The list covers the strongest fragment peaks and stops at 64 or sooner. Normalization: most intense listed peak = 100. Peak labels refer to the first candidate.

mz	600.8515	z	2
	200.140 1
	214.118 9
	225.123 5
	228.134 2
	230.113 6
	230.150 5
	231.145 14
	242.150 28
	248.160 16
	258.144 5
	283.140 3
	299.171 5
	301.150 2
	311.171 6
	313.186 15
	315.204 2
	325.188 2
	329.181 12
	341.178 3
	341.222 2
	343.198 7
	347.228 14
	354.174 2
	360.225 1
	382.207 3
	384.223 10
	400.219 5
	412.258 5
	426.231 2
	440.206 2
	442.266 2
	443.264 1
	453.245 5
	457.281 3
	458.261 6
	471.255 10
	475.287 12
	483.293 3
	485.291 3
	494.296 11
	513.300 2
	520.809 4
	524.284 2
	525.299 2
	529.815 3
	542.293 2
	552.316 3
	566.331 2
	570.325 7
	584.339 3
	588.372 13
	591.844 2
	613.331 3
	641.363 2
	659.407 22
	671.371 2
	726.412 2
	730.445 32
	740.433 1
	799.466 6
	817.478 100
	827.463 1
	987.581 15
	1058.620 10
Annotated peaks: 200.140 internal QV-CO, 214.118 b3, 228.134 internal QV, 230.113 internal SAA, 230.150 y2-H2O, 242.150 internal AK(ac), 248.160 y2, 258.144 internal K(ac)S, 311.171 internal AK(ac)S-H2O, 313.186 internal AAK(ac), 329.181 internal AK(ac)S, 343.198 internal SAAL, 347.228 y3, 384.223 b4, 400.219 internal AAK(ac)S, 412.258 internal ALQV, 442.266 internal LQVT, 443.264 a5, 453.245 b5-H2O, 457.281 y4-H2O, 458.261 y4-NH3, 471.255 b5, 475.287 y4, 485.291 y9-H2O²⁺, 494.296 y9²⁺, 520.809 y10-H2O²⁺, 524.284 b6-H2O, 529.815 y10²⁺, 542.293 b6, 588.372 y5, 591.844 p-H2O²⁺, 613.331 b7, 659.407 y6, 726.412 b8, 730.445 y7, 799.466 y8-H2O, 817.478 y8, 987.581 y9, 1058.620 y10
Peptide candidates: {"AAAK(ac)SAALQVTK": 0.99}
Molecular formula: C52H93N15O17
Precursor mass error: +0.9 ppm
Bond coverage: 9 of 11
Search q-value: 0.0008
Source protein: Proline-rich protein PRCC (PRCC, Q92733)
Location: 247-258
Precursor neutral mass: 1199.688 Da
Residues the ladder does not order: T11-K12

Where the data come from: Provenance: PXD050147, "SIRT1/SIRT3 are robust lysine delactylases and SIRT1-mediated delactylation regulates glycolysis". The sample was prepared from Homo sapiens. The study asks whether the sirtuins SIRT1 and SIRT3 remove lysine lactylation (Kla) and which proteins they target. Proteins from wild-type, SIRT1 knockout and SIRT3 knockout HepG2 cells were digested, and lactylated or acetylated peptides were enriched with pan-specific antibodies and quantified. Experimental condition: strain: HepG2; material: cells; health: hepatoblastoma; genotype: wild type; extract: lysine acetylation peptide enrichment (pan anti-Kac). Proteolytic enzyme: trypsin. Spectra were recorded on Q Exactive HF using HCD fragmentation.